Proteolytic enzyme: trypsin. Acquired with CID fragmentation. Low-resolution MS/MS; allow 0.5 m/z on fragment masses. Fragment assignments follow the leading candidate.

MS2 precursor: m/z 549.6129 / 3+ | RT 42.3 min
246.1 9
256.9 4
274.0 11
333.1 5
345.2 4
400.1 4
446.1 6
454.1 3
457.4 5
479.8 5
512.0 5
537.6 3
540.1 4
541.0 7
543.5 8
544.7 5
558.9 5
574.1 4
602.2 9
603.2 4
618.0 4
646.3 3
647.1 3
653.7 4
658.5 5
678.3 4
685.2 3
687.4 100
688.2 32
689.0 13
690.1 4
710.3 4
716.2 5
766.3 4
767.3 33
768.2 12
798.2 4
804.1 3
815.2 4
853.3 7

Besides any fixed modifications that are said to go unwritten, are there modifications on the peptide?
Yes. Modification(s): carbamidomethylation on C2 and carbamidomethylation on C14.

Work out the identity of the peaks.
ion	m/z
y7+	804.1
y11++	602.2
y13++	687.4
y14++	767.3
b2+	274.0
b5+	558.9
b9++	479.8
y5-H2O+	574.1
y4++ or a2+	246.1
parent-H2O+++	543.5

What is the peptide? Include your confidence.
LC[Carbamidomethyl]GIDVGKDPTALC[Carbamidomethyl]K
Assignment confidence: 99%

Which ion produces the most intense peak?
Ion y13++ is the peak at m/z 687.4: the last 13 residues (GIDVGKDPTALCK), charge 2+.